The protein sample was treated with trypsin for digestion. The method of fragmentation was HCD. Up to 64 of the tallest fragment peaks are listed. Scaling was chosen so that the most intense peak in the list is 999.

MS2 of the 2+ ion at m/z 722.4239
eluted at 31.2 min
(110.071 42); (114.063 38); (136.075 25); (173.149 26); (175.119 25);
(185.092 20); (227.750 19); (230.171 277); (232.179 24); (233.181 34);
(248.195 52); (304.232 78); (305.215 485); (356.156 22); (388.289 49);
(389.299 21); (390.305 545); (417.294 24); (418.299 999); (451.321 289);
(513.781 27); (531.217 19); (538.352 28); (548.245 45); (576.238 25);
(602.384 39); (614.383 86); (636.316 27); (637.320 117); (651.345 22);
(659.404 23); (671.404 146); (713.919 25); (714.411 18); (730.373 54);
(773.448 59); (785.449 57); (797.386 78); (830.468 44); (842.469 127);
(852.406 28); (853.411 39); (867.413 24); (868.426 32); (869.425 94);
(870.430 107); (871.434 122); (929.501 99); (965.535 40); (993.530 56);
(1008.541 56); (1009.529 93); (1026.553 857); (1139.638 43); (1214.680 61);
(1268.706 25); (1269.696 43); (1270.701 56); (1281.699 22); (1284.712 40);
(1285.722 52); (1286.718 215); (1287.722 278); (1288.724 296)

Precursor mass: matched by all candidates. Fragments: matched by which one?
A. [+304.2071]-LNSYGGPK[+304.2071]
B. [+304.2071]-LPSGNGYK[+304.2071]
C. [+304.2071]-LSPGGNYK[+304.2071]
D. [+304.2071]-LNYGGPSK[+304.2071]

Result: B, [+304.2071]-LPSGNGYK[+304.2071].

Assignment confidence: very strong, 99%
Matched peaks: 418.299 -> b1; 1026.553 -> y7; 390.305 -> a1; 305.215 -> cleaved tag; 451.321 -> y1; 671.404 -> y3; 842.469 -> y5; 929.501 -> y6; 1009.529 -> y7-NH3; 614.383 -> y2; 773.448 -> b5; 785.449 -> y4; 1008.541 -> y7-H2O; 993.530 -> b7; 830.468 -> b6; 965.535 -> a7; 602.384 -> b3; 513.781 -> y7²⁺; 576.238 -> PSGNGY internal; 713.919 -> prec-NH3²⁺; 136.075 -> immonium Y; 659.404 -> b4; 356.156 -> PSGN internal; 185.092 -> PS internal